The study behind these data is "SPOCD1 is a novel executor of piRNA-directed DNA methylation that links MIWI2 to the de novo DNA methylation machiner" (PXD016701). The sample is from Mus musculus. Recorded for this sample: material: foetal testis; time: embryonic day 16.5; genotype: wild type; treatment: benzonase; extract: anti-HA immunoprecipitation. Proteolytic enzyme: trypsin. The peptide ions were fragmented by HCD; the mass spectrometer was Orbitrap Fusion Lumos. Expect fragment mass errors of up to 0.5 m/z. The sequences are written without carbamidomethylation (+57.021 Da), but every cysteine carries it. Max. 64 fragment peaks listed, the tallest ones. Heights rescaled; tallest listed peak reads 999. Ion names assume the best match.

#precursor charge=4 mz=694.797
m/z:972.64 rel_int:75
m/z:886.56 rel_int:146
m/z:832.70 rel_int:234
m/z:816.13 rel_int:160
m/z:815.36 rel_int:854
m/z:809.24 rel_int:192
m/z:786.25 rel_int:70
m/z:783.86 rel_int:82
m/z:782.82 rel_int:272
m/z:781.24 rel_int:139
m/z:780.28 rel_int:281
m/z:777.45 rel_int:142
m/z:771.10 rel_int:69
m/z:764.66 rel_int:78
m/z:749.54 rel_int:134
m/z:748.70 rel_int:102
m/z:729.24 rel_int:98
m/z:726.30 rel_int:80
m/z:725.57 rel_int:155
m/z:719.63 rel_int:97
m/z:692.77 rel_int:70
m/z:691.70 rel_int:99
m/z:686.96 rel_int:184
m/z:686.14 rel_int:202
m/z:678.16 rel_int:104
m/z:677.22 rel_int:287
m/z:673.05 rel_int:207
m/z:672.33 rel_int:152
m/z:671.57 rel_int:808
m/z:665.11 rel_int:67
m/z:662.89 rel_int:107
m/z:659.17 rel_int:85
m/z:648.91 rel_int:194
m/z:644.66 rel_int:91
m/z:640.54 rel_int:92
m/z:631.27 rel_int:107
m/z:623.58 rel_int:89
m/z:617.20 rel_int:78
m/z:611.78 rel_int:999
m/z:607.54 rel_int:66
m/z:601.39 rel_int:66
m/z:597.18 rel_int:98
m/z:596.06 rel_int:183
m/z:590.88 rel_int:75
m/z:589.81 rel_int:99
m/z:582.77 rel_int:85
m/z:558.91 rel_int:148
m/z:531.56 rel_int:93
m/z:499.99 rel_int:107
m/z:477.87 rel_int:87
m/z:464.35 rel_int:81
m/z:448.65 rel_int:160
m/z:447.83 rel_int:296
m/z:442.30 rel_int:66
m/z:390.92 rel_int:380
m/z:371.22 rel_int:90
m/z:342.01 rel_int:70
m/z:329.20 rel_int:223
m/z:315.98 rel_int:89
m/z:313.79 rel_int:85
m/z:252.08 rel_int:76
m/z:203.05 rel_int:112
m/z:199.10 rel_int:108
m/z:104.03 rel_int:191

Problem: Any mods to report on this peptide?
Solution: No.

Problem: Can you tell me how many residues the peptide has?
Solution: It has 27 residues.

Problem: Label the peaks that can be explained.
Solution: y24+++ or b8-H2O = 815.36, y13++ = 671.57, y7++ = 390.92, y7 = 780.28, y19+++ = 648.91, imm. M = 104.03, y21+++ = 725.57, y11++ = 558.91, y7 isotope = 781.24, b2 = 203.05, y14++ = 729.24, y5++ = 313.79, y15++ = 764.66, y19++ = 972.64, y6++ = 342.01

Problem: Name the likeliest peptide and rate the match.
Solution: DSMPTATEGDDEADPKAGHAPGGHCPR
Estimated confidence: 99%

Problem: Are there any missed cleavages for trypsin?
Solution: It contains 1, located after K16.

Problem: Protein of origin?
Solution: Selenocysteine-specific elongation factor (Eefsec, Q9JHW4), residues 369 to 395.

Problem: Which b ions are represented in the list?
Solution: b2.